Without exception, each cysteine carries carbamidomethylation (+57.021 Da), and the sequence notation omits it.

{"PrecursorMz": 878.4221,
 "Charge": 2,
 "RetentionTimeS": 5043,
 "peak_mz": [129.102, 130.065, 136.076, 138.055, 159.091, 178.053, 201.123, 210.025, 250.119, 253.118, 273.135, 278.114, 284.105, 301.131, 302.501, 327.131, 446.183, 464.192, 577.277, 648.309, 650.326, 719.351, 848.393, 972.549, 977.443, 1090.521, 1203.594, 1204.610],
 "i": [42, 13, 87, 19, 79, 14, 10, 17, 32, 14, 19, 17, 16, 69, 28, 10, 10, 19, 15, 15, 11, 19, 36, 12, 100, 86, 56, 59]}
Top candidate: HYYIAAEEIIWNYA 99%
Modifications: none | Precursor error: -0.4 ppm | Bond coverage: 10 of 13 | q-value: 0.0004 | Species: Homo sapiens | Termini: one end was not made by the enzyme
Peak identities: 136.076 immonium Y, 159.091 immonium W, 250.119 int NY-CO, 253.118 y(2), 273.135 a(2), 278.114 int NY, 301.131 b(2), 446.183 b(3)-H2O, 464.192 b(3), 577.277 b(4), 648.309 b(5), 719.351 b(6), 848.393 b(7), 977.443 b(8), 1090.521 b(9), 1203.594 b(10)

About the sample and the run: The sample is from Homo sapiens. Recorded for this sample: material: depleted plasma; treatment: adalimumab; clinical group: axial spondyloarthritis, responder. Digest: trypsin. Data were collected on Q Exactive HF.